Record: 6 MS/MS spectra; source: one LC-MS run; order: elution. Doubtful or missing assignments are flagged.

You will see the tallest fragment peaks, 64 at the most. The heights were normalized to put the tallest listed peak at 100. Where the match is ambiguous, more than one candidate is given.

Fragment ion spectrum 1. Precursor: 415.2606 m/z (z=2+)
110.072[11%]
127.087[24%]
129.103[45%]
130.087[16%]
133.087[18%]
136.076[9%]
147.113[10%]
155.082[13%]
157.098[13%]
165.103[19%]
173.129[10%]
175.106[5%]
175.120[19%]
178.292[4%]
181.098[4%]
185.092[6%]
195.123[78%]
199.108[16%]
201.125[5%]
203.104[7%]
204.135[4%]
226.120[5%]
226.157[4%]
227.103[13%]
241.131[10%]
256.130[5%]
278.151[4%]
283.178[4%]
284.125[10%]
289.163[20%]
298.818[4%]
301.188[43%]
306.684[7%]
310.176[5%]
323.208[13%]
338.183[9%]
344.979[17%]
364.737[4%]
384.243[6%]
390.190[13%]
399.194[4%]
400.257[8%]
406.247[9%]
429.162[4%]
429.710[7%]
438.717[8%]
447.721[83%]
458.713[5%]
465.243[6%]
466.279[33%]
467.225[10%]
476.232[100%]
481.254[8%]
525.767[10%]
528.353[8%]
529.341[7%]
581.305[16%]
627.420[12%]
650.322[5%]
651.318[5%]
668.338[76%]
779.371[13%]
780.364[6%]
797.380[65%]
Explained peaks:
- 147.113: y1+
- 204.135: y2+
- 301.188: y3+
- 400.257: y4+
- 528.353: y5+
- 627.420: y6+
- 364.737: y7++
- 203.104: b2+
- 529.341: b5+
- 129.103: y1-H2O+
- 130.087: y1-NH3+
- 283.178: y3-H2O+
- 185.092: b2-H2O+
- 175.106: a2+
Best match: TTVKVPGK, fairly high
Formula: C37H68N10O11
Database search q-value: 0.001
Order not shown by the fragments: none

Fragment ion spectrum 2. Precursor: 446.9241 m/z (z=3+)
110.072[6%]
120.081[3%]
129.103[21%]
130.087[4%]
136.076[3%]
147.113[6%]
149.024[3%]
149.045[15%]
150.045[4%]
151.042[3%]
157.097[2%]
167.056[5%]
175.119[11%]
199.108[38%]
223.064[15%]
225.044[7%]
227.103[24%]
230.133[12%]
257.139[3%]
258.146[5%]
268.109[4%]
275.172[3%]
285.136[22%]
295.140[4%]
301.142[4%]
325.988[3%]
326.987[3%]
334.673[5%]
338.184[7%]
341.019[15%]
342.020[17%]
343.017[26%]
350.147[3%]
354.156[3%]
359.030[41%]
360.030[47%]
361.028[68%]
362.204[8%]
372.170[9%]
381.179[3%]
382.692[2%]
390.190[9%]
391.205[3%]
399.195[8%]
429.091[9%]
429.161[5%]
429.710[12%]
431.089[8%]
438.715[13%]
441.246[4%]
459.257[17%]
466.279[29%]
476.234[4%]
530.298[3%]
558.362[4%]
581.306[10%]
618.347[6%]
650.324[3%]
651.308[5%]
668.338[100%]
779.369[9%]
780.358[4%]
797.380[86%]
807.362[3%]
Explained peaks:
- 147.113: y1+
- 558.362: y5+
- 391.205: b7++
- 129.103: y1-H2O+
- 130.087: y1-NH3+
- 382.692: b7-NH3++
- 441.246: p-NH3+++
- 110.072: imm. H
Best match: KMLHVGDPSVKK, low

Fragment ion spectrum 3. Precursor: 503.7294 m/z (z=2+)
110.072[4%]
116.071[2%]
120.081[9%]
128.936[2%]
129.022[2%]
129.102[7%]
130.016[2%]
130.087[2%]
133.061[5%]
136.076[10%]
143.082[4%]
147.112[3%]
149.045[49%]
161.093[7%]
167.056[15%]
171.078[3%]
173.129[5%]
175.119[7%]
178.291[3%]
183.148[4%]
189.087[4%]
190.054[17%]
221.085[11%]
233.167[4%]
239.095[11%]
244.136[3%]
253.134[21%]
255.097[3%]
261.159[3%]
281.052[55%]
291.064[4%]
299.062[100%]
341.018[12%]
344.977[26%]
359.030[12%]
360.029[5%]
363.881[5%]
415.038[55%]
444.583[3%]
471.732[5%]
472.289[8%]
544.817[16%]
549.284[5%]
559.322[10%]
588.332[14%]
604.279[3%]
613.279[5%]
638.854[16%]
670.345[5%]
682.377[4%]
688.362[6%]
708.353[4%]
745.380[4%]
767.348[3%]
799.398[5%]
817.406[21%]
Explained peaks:
- 175.119: y1+
- 472.289: y4+
- 559.322: y5+
- 688.362: y6+
- 817.406: y7+
- 190.054: b1+
- 799.398: y7-H2O+
- 255.097: b2-CH4SO+
- 471.732: p-CH4SO++
Best match: (ac)-M(ox)EESPLSR, fairly high
Formula: C40H67N11O17S
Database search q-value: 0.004
Order not shown by the fragments: P5-S7

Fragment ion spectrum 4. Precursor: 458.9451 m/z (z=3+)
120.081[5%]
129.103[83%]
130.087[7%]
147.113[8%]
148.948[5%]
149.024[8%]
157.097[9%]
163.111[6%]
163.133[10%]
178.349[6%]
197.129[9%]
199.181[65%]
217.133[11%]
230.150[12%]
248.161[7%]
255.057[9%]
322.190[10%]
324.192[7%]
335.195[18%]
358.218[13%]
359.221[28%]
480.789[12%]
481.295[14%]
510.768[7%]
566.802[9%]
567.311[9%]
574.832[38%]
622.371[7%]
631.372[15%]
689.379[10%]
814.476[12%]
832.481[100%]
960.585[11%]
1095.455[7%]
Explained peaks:
- 147.113: y1+
- 248.161: y2+
- 335.195: y3+
- 832.481: y8+
- 960.585: y9+
- 480.789: y9++
- 574.832: y11++
- 631.372: y12++
- 814.476: b8+
- 129.103: y1-H2O+
- 130.087: y1-NH3+
- 230.150: y2-H2O+
- 622.371: y12-H2O++
- 199.181: a2+
- 481.295: y9++ isotope
Best match: LLSTKPSSIISTK, high
Formula: C61H111N15O20
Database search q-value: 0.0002
Order not shown by the fragments: S3-T4, P6-S8

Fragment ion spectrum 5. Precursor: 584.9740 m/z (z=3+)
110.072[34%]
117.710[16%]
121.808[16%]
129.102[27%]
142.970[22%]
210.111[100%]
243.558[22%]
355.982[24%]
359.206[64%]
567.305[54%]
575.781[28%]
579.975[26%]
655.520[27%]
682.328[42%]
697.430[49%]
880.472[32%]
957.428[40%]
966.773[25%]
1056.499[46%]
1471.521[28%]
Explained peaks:
- 359.206: y3+
- 567.305: y5+
- 682.328: y6+
- 957.428: y9+
- 1056.499: y10+
- 697.430: b7+
- 110.072: imm. H
Best match: KPSITAVVGSMDAHPSR, fairly high
Formula: C74H125N23O24S
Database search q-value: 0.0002
Order not shown by the fragments: K1-V7, G9-M11, A13-H14, P15-R17

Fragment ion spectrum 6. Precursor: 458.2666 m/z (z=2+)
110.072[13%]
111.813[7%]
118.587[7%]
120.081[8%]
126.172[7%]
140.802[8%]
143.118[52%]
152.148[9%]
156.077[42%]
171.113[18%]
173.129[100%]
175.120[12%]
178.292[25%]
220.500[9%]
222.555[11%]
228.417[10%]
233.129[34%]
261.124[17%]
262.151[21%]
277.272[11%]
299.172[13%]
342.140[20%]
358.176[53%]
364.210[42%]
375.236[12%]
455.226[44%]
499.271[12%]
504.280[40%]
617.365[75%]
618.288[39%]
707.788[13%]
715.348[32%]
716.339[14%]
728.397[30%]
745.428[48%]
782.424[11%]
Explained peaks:
- 175.120: y1+
- 262.151: y2+
- 375.236: y3+
- 504.280: y4+
- 617.365: y5+
- 745.428: y6+
- 171.113: b2+
- 299.172: b3+
- 728.397: y6-NH3+
- 364.210: y6-H2O++
- 143.118: a2+
Best match: GLQLELSR, high
Formula: C39H70N12O13
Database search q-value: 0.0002
Order not shown by the fragments: G1-L2

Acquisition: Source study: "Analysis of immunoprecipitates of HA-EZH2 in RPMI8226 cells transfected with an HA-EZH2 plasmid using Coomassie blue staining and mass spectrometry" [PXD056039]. The sample analysed here came from Homo sapiens. Sample details: strain: RPMI8226; material: myeloma cell line immunoprecipitate; genotype: transfected with HA-EZH2 plasmid; treatment: anti-HA immunoprecipitation (bait HA-EZH2); extract: anti-HA immunoprecipitate, SDS-PAGE gel band, trypsin digest. The protease here was trypsin. The fragmentation method was HCD, and the measurements were made on LTQ Orbitrap.